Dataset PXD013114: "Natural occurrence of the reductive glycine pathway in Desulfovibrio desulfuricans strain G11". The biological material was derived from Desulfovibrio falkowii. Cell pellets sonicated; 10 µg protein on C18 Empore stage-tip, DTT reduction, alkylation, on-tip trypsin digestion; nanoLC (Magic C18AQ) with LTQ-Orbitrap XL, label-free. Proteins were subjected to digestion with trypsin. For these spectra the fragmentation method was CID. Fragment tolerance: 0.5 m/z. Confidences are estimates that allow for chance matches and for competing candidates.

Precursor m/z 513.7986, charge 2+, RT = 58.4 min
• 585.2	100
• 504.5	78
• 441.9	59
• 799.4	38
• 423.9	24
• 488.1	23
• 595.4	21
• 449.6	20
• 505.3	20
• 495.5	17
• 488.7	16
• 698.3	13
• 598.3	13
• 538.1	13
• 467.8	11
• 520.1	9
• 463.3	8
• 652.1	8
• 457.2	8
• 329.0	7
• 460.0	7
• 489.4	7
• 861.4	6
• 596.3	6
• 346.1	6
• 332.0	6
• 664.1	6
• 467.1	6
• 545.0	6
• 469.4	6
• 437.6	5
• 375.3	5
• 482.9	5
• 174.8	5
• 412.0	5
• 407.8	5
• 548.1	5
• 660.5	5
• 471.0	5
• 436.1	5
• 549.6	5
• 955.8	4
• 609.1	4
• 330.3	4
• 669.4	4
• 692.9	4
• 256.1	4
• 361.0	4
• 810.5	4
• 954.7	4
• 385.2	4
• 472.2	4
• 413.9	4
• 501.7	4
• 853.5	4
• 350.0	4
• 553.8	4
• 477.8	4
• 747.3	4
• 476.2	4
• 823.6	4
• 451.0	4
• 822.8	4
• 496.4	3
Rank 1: GAVTLPNGLGK (secure)
Chemical formula: C45H79N13O14 | Mass error: -4.2 ppm | Share of listed intensity explained: 40% | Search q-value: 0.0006 | Source protein: Large ribosomal subunit protein uL1 (rplA, A0ABQ0E6D3) | Protein positions: 69-79 | Taxon: Desulfovibrio falkowii | Measured neutral mass: 1025.583 Da | Residues whose order the peaks leave open: G1-A2, N7-L9, G10-K11
What each peak is:
mz,ion
585.2,y6
504.5,precursor-H2O²⁺
799.4,y8
488.1,y5
449.6,y9²⁺
698.3,y7
329.0,b4
823.6,b9